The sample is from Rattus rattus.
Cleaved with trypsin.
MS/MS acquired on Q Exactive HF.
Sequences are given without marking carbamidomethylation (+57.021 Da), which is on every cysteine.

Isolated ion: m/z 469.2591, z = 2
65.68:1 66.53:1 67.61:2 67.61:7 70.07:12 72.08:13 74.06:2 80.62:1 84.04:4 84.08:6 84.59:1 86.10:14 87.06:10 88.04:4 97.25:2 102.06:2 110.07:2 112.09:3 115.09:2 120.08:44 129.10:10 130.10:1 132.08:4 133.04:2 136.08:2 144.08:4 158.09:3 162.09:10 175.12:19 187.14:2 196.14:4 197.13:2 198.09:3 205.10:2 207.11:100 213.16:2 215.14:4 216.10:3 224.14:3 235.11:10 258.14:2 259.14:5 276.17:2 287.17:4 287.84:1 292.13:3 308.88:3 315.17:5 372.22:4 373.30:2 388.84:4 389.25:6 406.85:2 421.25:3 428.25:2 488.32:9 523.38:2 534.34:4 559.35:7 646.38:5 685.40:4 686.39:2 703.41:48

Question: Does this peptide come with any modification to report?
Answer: No, none.

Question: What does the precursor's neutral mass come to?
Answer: The neutral mass is 936.504 Da, from (m/z − 1.00728) × 2.

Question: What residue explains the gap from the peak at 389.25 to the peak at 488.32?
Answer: The separation is 99.07, consistent with valine (V) at residue mass 99.07.

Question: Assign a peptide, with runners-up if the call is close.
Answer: SFGSAVLTR - 0.99

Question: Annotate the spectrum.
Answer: 72.08 [imm. V]; 74.06 [imm. T]; 86.10 [imm. L/I]; 112.09 [imm. R-NH3]; 120.08 [imm. F]; 158.09 [y1-NH3]; 175.12 [y1]; 187.14 [internal LT-CO]; 197.13 [internal LT-H2O]; 198.09 [internal GSA-H2O]; 205.10 [internal FG]; 207.11 [a2]; 213.16 [internal VL]; 215.14 [internal LT]; 216.10 [internal GSA]; 235.11 [b2]; 258.14 [internal SAV]; 259.14 [y2-NH3]; 276.17 [y2]; 292.13 [b3]; 315.17 [internal GSAV]; 372.22 [y3-NH3]; 389.25 [y3]; 488.32 [y4]; 685.40 [y7-H2O]; 686.39 [y7-NH3]; 703.41 [y7]

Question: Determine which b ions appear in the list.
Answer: b2 and b3.

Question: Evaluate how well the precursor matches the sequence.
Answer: Against the calculated m/z of 469.2587, the error is +0.8 ppm.

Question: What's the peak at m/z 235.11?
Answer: Peak at m/z 235.11, assigned b2: the first 2 residues (SF), charge 1+.

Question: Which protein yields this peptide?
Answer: Aquaporin-1 (Aqp1, P29975, Rattus norvegicus), residues 196 to 204.